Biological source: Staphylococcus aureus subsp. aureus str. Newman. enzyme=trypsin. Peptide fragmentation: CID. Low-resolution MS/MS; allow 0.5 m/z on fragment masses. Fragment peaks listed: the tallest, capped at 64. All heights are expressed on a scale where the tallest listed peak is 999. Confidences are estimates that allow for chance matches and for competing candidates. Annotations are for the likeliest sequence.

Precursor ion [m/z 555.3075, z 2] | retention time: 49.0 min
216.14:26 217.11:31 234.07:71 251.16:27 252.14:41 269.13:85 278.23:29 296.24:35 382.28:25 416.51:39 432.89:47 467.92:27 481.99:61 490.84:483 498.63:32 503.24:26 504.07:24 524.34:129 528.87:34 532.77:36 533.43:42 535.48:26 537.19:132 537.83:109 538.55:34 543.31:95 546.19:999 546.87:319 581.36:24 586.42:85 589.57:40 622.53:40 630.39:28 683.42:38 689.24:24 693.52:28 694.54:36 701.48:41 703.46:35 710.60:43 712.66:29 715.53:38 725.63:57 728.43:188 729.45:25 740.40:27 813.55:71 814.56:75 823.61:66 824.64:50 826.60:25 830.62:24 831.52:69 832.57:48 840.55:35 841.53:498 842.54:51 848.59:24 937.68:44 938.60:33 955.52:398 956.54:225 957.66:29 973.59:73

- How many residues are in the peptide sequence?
  The peptide is 9 residues long.

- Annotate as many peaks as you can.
  546.19: parent-H2O++
841.53: b7
490.84: y8++
955.52: b8
956.54: b8 13C
728.43: b6
524.34: b4
269.13: y2
586.42: y5
814.56: y7
813.55: a7
842.54: b7 13C
715.53: y6
296.24: b2
278.23: b2-H2O
729.45: b6 13C
382.28: y3
581.36: b5

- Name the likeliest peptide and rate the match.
  #1 ER[Label:13C(6)15N(4)]VEGFLNK[Label:13C(6)15N(2)] (99%)

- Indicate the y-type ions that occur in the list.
  y2, y3, y5, y6, y7 and y8.